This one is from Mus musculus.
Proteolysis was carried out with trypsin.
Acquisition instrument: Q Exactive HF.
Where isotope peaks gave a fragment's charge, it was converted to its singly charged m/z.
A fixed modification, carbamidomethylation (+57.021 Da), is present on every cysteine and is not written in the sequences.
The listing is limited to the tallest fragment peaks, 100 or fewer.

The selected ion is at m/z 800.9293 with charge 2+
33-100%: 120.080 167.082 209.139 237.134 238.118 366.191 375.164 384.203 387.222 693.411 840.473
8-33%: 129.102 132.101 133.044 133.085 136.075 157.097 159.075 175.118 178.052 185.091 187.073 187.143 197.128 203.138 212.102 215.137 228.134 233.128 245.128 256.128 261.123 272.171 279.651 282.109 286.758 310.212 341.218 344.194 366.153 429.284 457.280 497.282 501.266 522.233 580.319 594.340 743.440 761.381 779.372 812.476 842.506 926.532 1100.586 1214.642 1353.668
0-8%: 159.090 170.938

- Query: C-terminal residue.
  Leucine or isoleucine (L/I).

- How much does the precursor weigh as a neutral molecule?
  1599.844 Da, from (m/z − 1.00728) × 2.

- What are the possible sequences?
  HVFPVLFPYNPSAL - 0.99

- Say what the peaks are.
  120.08 imm. F | 132.10 y1 | 136.08 imm. Y | 157.10 internal-PS-28 | 159.08 internal-SA | 167.08 internal-PS-18 | 185.09 internal-PS | 197.13 internal-PV | 203.14 y2 | 209.14 a2 | 212.10 internal-NP | 233.13 internal-PY-28 | 237.13 b2 | 238.12 internal-PSA-18 | 245.13 internal-FP | 256.13 internal-PSA | 261.12 internal-PY | 310.21 internal-PVL | 344.19 internal-VFP | 366.19 b3-18 | 375.16 internal-PYN | 384.20 b3 | 387.22 y4 | 457.28 internal-FPVL | 501.27 y5 | 522.23 internal-FPYN | 580.32 b5 | 693.41 b6 | 761.38 y7 | 812.48 a7 | 840.47 b7 | 1100.59 b9 | 1214.64 b10

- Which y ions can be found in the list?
  y1, y2, y4, y5 and y7.